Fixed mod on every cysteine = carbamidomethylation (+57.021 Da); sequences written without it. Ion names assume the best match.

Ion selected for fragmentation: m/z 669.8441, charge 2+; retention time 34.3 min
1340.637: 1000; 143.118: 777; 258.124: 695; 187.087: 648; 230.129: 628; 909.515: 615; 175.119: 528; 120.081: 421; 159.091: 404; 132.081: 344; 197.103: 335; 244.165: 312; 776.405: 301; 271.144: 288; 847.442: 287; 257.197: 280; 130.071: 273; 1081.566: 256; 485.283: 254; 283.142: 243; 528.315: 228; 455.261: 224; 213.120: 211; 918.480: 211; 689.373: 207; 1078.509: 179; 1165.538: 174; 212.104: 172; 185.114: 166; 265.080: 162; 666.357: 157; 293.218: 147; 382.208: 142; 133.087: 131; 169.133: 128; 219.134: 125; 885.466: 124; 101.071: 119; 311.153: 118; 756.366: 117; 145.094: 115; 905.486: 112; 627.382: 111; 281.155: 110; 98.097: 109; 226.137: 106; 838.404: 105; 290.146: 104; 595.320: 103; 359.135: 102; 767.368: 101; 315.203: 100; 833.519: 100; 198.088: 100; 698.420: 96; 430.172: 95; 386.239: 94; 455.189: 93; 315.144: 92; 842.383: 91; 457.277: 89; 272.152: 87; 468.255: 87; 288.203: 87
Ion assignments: 159.091 -> W immonium, 230.129 -> a(2)+, 244.165 -> y(2)+, 258.124 -> b(2)+, 283.142 -> internal PNA, 315.144 -> b(3)+, 315.203 -> y(3)+, 359.135 -> internal WGD, 382.208 -> internal PNAV, 386.239 -> y(4)+, 430.172 -> b(4)+, 455.261 -> y(10)++, 457.277 -> y(5)+, 528.315 -> y(6)+, 627.382 -> y(7)+, 698.420 -> y(8)+, 909.515 -> y(10)+, 1081.566 -> y(12)+
Leading candidate: AWGDPNAVAAAAPK
Probability correct: 0.99
PTMs: none; Theoretical neutral mass: 1337.6728 Da; Precursor mass error: +0.6 ppm; Backbone bonds with an ion: 10 of 13; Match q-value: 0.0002; Source protein: RNA helicase (LOC112286305, A0A2K1LBN5); Location: 71-84; Precursor neutral mass: 1337.674 Da

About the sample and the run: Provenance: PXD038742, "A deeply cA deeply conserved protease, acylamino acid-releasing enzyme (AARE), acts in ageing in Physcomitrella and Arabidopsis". Experimental condition: organism: Physcomitrella patens. Digestion enzyme: trypsin. Acquisition was done on Q Exactive.